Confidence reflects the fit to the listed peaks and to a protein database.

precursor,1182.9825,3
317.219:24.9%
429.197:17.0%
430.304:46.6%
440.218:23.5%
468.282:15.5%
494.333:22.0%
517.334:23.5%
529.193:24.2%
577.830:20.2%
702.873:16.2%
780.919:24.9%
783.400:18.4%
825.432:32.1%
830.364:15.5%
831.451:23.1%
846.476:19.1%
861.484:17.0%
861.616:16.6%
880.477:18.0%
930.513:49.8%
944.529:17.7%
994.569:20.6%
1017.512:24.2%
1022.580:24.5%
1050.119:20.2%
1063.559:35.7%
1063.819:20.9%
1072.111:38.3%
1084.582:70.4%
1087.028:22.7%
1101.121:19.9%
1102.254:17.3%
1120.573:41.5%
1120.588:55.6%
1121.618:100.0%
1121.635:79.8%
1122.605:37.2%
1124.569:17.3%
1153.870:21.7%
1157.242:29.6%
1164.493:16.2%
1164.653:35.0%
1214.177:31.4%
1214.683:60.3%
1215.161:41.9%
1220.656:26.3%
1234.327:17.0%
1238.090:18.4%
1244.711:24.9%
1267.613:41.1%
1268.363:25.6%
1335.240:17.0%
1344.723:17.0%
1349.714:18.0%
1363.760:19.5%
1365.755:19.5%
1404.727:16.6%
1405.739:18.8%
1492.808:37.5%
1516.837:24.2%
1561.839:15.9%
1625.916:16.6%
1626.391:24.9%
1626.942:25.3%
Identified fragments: y3+ +LGK = 317.219, y4+ +I = 430.304, y5+ +S = 517.334, y8+ +C[+57.0215]AI = 861.484, y10+ +MA = 1063.559, y11+ +G = 1120.588, y14+ +GQV = 1404.727, y14++ = 702.873, y16++ +GV = 780.919, y19++ +TVV = 930.513, b5+ = 494.333, b9+ = 880.477, b12+ +GAI = 1121.618, b19++ = 944.529, b21++ +VG = 1022.580, b22++ +V = 1072.111, b24++ +GQ = 1164.653, b25++ +V = 1214.177, b28-NH3++ = 1335.240, b25++ M+1 = 1214.683, y14+ M+1 = 1405.739
Call: LIAPVAGEEGAIPNNKITVVGVGQVGMAC[+57.0215]AISILGK
How sure: 90%
Molecular formula: C156H268N42O47S2; Mass error: -1.6 ppm; Backbone bonds with an ion: 15 of 35; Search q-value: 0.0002; Protein: L-lactate dehydrogenase (JEQ12_014878, A0A6P7DY93); Organism: Ovis aries; Observed mass: 3545.926 Da

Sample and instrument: Species sampled: Ovis aries. Proteins were digested with trypsin. MS instrument: timsTOF Pro.